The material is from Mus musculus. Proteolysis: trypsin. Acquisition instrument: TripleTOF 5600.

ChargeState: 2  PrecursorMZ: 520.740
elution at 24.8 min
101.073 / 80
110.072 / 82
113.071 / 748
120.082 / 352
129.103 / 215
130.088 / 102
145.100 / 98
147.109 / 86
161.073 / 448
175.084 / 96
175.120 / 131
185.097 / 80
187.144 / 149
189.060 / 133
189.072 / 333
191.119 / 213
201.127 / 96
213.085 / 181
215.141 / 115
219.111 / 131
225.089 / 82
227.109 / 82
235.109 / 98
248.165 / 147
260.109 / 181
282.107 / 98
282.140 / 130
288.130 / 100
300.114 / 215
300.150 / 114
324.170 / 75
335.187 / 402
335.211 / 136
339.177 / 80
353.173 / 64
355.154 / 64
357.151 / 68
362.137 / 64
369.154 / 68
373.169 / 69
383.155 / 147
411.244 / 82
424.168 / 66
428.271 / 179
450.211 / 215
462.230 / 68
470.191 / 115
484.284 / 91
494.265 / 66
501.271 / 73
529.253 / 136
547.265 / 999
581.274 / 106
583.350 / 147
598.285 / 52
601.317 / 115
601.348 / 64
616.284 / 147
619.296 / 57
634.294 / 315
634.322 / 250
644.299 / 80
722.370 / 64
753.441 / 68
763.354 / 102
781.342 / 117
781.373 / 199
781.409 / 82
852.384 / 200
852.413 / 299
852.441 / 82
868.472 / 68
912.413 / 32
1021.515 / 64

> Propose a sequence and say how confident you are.
GMAFSPDSTK (high, 99%)

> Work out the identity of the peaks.
  120.082 immonium F
  129.103 y1-H2O
  130.088 y1-NH3
  161.073 a2
  189.072 b2
  248.165 y2
  260.109 b3
  335.187 y3
  450.211 y4
  529.253 y5-H2O
  547.265 y5
  616.284 y6-H2O
  634.294 y6
  763.354 y7-H2O
  781.373 y7
  852.413 y8